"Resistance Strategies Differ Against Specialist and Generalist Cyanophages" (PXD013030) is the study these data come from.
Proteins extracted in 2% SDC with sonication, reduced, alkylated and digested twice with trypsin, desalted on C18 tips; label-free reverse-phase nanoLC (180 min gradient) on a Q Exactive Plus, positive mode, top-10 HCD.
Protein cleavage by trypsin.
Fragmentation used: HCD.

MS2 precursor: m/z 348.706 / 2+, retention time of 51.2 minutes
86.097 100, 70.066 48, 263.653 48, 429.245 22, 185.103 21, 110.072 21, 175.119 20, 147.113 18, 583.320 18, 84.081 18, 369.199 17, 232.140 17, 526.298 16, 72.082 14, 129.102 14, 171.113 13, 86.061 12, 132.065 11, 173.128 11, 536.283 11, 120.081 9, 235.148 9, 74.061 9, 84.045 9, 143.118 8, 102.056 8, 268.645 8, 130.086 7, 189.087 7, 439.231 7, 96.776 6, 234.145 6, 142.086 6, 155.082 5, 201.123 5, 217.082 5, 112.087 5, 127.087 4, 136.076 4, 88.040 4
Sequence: LGPPGAGK [65%]; IGPPGAGK [35%]
The sequence fits with Ile and with Leu.
Precursor neutral mass: 695.397 Da
Peak annotations for the leading candidate: 86.10 L/I immonium, 70.07 P immonium, 263.65 y6^2, 429.25 y5, 147.11 y1, 583.32 y7, 84.08 K-NH3 immonium, 526.30 y6, 129.10 y1-H2O, 171.11 b2, 143.12 a2, 130.09 y1-NH3, 155.08 internal-GP, 127.09 internal-GP-CO